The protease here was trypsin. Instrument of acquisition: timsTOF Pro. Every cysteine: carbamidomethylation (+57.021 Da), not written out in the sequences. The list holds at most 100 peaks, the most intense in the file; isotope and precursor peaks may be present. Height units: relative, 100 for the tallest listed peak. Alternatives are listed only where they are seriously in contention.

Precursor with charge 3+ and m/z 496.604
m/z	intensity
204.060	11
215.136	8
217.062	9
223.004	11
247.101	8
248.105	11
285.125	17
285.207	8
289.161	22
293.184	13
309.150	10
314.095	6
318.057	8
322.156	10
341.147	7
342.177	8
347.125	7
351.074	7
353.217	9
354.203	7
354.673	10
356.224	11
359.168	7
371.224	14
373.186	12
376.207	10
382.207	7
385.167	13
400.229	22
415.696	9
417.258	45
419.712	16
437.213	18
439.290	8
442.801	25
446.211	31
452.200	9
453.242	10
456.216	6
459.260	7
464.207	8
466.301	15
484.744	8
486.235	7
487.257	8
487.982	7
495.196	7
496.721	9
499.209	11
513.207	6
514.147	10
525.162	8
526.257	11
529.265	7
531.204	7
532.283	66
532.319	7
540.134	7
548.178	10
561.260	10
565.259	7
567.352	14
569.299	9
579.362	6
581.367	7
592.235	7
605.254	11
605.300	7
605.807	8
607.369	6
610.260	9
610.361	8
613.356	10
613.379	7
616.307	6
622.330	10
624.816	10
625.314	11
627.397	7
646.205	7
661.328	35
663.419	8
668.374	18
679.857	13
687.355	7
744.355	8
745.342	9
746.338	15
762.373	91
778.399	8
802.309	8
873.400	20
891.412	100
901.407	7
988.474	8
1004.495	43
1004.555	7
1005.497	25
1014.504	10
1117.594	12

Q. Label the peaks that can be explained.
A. 289.161: y2+, 417.258: y3+, 532.283: y4+, 661.328: y5+, 762.373: y6+, 891.412: y7+, 446.211: y7++, 1004.495: y8+, 1117.594: y9+, 371.224: b3+, 400.229: y3-NH3+, 322.156: y5-H2O++, 744.355: y6-H2O+, 745.342: y6-NH3+, 873.400: y7-H2O+, 437.213: y7-H2O++, 353.217: b3-H2O+, 354.203: b3-NH3+, 466.301: b4-H2O+, 1005.497: y8+ 13C

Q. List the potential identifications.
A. LKEILETEDKNR, 99%

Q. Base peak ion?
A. Assignment for m/z 891.412: y7+, i.e. the last 7 residues (ETEDKNR), charge 1+.

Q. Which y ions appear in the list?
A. y2, y3, y4, y5, y6, y7, y8 and y9.

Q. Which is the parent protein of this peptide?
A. Vitellogenin domain-containing protein (A0A8C1W8P9, Cyprinus carpio), residues 1046 to 1057 (shared; other genes: 20).

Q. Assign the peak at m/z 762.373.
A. The peak at m/z 762.373 is y6+: the last 6 residues (TEDKNR), charge 1+.